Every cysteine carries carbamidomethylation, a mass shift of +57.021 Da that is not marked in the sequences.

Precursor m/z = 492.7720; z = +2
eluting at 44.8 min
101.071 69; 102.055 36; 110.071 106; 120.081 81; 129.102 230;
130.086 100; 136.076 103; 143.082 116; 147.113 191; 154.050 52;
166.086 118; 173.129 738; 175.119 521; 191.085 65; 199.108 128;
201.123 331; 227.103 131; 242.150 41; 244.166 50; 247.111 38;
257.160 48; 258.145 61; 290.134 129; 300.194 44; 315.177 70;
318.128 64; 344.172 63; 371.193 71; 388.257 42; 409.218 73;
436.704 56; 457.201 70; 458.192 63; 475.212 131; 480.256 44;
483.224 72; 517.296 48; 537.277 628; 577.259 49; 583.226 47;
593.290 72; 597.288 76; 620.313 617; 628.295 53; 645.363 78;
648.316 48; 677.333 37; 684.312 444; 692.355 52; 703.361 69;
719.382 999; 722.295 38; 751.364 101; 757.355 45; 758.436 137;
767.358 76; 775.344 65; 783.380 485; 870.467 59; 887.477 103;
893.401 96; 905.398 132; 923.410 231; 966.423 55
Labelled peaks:
147.11	y1
388.26	y3
517.30	y4
645.36	y5
758.44	y6
887.48	y7
227.10	b2
597.29	b5
129.10	y1-H2O
130.09	y1-NH3
257.16	y2-H2O
258.15	y2-NH3
870.47	y7-NH3
692.36	b6-H2O
199.11	a2
101.07	imm(Q)
102.06	imm(E)
Best match: PELQELQK
Estimated probability: 0.90
Other candidates: none close
Modified residues: none; Chemical formula: C43H73N11O15; Mass error: +0.7 ppm; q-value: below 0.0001; Observed mass: 983.529 Da; Residues the ladder does not order: L6-Q7
Probable co-eluting peptide: TVVM(ox)GASFR (2+, m/z 492.25): y1 175.12, b2 201.12, b3 300.19, y3 409.22, y4 480.26, y5 537.28, y6 684.31, y7 783.38

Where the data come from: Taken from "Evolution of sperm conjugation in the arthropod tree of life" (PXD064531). Experimental condition: organism: Cuerna striata; material: spermatostyles (pooled from several males); extract: SDS-PAGE gel slice, in-gel tryptic digest; fraction: gel slice 3. Protein cleavage by trypsin. Measurements were performed with Orbitrap Fusion Lumos as the instrument.